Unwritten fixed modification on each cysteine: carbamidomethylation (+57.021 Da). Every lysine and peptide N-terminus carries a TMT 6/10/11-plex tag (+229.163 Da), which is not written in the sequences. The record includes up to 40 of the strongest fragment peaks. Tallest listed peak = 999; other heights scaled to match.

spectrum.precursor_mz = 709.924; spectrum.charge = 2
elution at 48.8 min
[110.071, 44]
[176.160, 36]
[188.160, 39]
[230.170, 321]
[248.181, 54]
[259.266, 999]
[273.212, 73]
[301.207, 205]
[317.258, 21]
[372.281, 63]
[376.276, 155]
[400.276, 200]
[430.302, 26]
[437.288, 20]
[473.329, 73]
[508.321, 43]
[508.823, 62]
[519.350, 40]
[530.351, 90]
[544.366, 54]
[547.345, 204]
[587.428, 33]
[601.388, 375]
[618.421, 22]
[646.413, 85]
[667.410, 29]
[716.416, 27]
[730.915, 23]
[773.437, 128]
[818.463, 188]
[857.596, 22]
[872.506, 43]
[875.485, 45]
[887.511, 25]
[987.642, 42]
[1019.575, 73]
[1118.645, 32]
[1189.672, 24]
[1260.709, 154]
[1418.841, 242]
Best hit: AVFVGDGPAK
How sure: 0.99
Chemical formula: C60[13C]8H109N13[15N]2O17; Share of listed intensity explained: 58%; Bonds covered: 8 of 9; From protein: Putative teichuronic acid biosynthesis glycosyltransferase TuaC (tuaC, O32272); Stretches of unproven order: P8-A9
Fragment ions:
* 230.170 = whole tag
* 273.212 = a1
* 301.207 = b1
* 372.281 = a2
* 376.276 = y1
* 400.276 = b2
* 519.350 = a3
* 544.366 = y3
* 547.345 = b3
* 601.388 = y4
* 618.421 = a4
* 646.413 = b4
* 716.416 = y5
* 773.437 = y6
* 818.463 = b6
* 872.506 = y7
* 875.485 = b7
* 1019.575 = y8
* 1118.645 = y9
* 1418.841 = p

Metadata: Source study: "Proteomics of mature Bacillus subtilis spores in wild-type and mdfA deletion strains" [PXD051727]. Source organism: Bacillus subtilis PY79. Recorded for this sample: strain: PY79; material: mature spores; extract: high pH reversed-phase peptide fraction; fraction: 5. Proteins were cut into peptides with trypsin. The peptides were measured on Orbitrap Fusion.